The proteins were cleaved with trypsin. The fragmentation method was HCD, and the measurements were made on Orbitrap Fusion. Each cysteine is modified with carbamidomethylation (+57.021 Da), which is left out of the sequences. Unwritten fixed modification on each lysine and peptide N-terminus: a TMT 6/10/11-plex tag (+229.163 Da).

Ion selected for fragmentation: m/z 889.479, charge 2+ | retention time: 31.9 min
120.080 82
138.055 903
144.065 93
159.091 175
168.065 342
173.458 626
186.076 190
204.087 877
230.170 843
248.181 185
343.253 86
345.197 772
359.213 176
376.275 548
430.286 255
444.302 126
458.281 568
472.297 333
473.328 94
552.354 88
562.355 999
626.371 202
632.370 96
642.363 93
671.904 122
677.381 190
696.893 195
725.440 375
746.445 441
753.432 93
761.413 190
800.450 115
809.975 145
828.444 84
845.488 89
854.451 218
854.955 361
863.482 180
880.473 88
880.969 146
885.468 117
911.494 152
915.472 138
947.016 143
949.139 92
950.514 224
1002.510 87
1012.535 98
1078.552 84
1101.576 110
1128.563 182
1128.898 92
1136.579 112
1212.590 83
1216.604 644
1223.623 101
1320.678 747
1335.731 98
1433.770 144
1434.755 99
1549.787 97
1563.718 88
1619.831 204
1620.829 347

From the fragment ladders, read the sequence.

From precursor m/z 889.479 and charge 2+, the neutral mass comes to 1776.943 Da.

Reading the y ions from the C-terminus, with water plus a proton (19.018) as the start:
y1 376.275: +357.257 = K(+229.16)
y2 562.355: +186.080 = W
y3 677.381: +115.026 = D
y5 863.482: +186.101 = a gap that could be S + V
y6 950.514: +87.032 = S
y8 1223.623: +273.109 = a gap that could be C(+57.02) + L/I, or S + W
y9 1320.678: +97.055 = P
y10 1433.770: +113.092 = L/I
Subtracting the last y ion from MH+: 344.18 = D with the terminal +229.16

b series, N-terminal end first, starting from the mass of a proton (1.007):
b1 345.197: +344.190 = D with the terminal +229.16
b2 458.281: +113.084 = L/I
b4 642.363: +184.082 = a gap that could be P + S
b5 828.444: +186.081 = W
b6 915.472: +87.028 = S
b7 1002.510: +87.038 = S
b8 1101.576: +99.066 = V
b9 1216.604: +115.028 = D
Delta (MH+ - H2O - last b): 543.34 = a gap that could be K(+229.16) + W

The complement of y 1223.623 lies 87.03 from b 642.363: S

Answer: the peptide is DLPSWSSVDWK, with calculated mass 1776.945 Da. The steps do not tell L from I, so the letters chosen there are not shown by the ladders.

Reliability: 99%
Fragment ions: 562.355 [y2+] | 230.170 [whole tag] | 345.197 [b1+] | 1320.678 [y9+] | 1216.604 [b9+] | 458.281 [b2+] | 376.275 [y1+] | 430.286 [a2+] | 950.514 [y6+] | 677.381 [y3+] | 863.482 [y5+] | 159.091 [immonium W] | 880.969 [prec-NH3++] | 1433.770 [y10+] | 915.472 [b6+] | 800.450 [a5+] | 1101.576 [b8+] | 1223.623 [y8+] | 642.363 [b4+] | 880.473 [prec-H2O++] | 1002.510 [b7+] | 828.444 [b5+]